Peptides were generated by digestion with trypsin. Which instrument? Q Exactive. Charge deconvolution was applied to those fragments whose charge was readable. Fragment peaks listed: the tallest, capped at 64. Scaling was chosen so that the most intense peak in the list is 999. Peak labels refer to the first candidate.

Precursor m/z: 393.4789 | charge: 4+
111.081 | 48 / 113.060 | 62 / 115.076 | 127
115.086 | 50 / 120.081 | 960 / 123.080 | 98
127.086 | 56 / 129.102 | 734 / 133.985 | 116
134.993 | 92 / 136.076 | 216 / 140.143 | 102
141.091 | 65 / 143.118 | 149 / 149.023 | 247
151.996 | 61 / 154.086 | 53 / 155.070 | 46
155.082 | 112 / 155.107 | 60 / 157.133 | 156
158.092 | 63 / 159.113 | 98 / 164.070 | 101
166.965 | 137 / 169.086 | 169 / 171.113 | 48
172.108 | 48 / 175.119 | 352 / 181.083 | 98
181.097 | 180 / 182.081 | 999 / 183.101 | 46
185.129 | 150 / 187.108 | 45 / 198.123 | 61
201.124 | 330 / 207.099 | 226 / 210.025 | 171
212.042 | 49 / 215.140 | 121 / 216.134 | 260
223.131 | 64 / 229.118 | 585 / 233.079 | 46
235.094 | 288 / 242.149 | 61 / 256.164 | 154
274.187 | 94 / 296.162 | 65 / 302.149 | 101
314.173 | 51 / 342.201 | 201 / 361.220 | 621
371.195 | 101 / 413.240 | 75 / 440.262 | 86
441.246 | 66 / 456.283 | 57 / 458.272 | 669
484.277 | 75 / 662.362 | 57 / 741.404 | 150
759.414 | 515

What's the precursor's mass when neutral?
1569.886 Da. Working: subtract the proton mass 1.00728 from the m/z, then multiply by 4.

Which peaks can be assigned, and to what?
120.081 Imm-F
458.272 y4
361.220 y3
229.118 b2
759.414 y7
175.119 y1
201.124 a2
216.134 int SK
342.201 b3
157.133 int IA-CO
256.164 int IAA
741.404 y7-H2O
185.129 int IA
155.082 int PG
302.149 int PGF
159.113 int SV-CO
274.187 y2
440.262 y4-H2O
413.240 b4
484.277 b5
441.246 y4-NH3
296.162 int EIA-H2O
158.092 y1-NH3
198.123 int SK-H2O
662.362 y6
456.283 a5
127.086 int PG-CO
314.173 int EIA
172.108 y3-H2O++
187.108 int SV

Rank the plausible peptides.
VEIAAISKPGFPSVR [confident]

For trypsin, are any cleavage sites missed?
No missed cleavages.